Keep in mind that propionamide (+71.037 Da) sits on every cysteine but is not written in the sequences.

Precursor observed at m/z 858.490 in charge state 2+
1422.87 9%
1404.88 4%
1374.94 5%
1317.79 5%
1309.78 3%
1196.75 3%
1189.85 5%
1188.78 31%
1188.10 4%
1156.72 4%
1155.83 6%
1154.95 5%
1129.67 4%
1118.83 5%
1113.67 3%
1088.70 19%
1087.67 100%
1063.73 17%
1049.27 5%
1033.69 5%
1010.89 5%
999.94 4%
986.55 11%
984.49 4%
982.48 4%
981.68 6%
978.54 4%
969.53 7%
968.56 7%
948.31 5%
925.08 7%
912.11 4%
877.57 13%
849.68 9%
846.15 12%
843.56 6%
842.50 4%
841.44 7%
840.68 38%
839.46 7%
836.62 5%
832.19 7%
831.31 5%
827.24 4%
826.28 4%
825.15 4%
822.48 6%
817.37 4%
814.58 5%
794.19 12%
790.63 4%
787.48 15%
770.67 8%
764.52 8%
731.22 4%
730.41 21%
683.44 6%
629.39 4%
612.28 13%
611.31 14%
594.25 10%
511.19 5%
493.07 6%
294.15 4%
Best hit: GLGNGETPIFPILIFK [0.99]
Calculated mass: 1714.9658 Da; Bonds covered: 9 of 15; Protein match: Anaerobic ribonucleoside triphosphate reductase (nrdD, Q18CJ6); Residues: 385-400; Protein's organism: Clostridioides difficile
Fragment ions:
1422.87 9% (b14)
1404.88 4% (b14-H2O)
1374.94 5% (y12)
1317.79 5% (y11)
1309.78 3% (b13)
1196.75 3% (b12)
1189.85 5% (y10 iso1)
1188.78 31% (y10)
1188.10 4% (none)
1156.72 4% (none)
1155.83 6% (none)
1154.95 5% (none)
1129.67 4% (none)
1118.83 5% (none)
1113.67 3% (none)
1088.70 19% (y9 iso1)
1087.67 100% (y9)
1063.73 17% (none)
1049.27 5% (none)
1033.69 5% (none)
1010.89 5% (none)
999.94 4% (none)
986.55 11% (b10)
984.49 4% (none)
982.48 4% (none)
981.68 6% (none)
978.54 4% (none)
969.53 7% (none)
968.56 7% (b10-H2O)
948.31 5% (none)
925.08 7% (none)
912.11 4% (none)
877.57 13% (y7)
849.68 9% (parent-H2O^2+)
846.15 12% (none)
843.56 6% (none)
842.50 4% (none)
841.44 7% (none)
840.68 38% (none)
839.46 7% (b9)
836.62 5% (none)
832.19 7% (none)
831.31 5% (none)
827.24 4% (none)
826.28 4% (none)
825.15 4% (none)
822.48 6% (b9-NH3)
817.37 4% (none)
814.58 5% (none)
794.19 12% (none)
790.63 4% (none)
787.48 15% (none)
770.67 8% (none)
764.52 8% (y14-H2O^2+)
731.22 4% (y6 iso1)
730.41 21% (y6)
683.44 6% (none)
629.39 4% (b7)
612.28 13% (none)
611.31 14% (b7-H2O)
594.25 10% (none)
511.19 5% (b6-NH3)
493.07 6% (none)
294.15 4% (y2)

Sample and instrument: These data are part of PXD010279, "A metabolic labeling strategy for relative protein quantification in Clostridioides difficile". The sample was taken from Clostridioides difficile 630. Conditions of this sample: strain: 630Δerm; material: cells; extract: cytosolic protein fraction; medium: brain heart infusion (BHI) complex medium; time: late exponential phase; internal standard: 15N-labelled cells grown on 15N-CDCM. Protease for the digest: trypsin. The instrument in this experiment was LTQ Orbitrap Velos; ions were fragmented by CID. Fragment m/z values are accurate only to about 0.5.